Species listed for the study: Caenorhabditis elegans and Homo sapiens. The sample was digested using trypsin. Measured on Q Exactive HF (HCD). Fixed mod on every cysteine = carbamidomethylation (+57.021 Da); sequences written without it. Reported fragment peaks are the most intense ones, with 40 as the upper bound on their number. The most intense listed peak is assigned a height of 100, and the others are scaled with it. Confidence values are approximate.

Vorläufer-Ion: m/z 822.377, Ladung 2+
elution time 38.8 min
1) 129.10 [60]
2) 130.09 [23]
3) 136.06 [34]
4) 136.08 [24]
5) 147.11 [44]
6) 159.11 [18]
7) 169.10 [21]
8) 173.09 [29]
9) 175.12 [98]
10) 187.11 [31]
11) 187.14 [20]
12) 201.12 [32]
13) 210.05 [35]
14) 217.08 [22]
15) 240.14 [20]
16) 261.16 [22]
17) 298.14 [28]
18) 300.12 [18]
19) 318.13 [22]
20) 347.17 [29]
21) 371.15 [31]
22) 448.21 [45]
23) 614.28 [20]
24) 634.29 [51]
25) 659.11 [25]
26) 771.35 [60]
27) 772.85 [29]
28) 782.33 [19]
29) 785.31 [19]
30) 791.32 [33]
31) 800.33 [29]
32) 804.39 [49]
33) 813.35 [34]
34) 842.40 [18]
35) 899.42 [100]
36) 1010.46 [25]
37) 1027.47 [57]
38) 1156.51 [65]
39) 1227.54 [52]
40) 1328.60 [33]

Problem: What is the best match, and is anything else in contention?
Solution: VSETAEQGAHWTGDR
Confidence in the match: very high, 99%

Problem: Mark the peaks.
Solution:
ion	m/z
a2	159.11
b2-H2O	169.10
internal-TA	173.09
y1	175.12
b2	187.11
internal-SE	217.08
b3-H2O	298.14
internal-SET-H2O	300.12
internal-SET	318.13
y3	347.17
y4	448.21
y11^2+	614.28
y5	634.29
y6	771.35
y14^2+	772.85
prec-H2O^2+	813.35
y7	842.40
y8	899.42
b10	1010.46
y9	1027.47
y10	1156.51
y11	1227.54
y12	1328.60

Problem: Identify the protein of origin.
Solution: Dauer Up-Regulated (dur-1, H9G2U2, Caenorhabditis elegans), residues 350 to 364.

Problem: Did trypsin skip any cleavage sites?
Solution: Missed sites: 0.

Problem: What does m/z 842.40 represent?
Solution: The ion y7 gives the peak at m/z 842.40; it corresponds to the last 7 residues (AHWTGDR), charge 1+.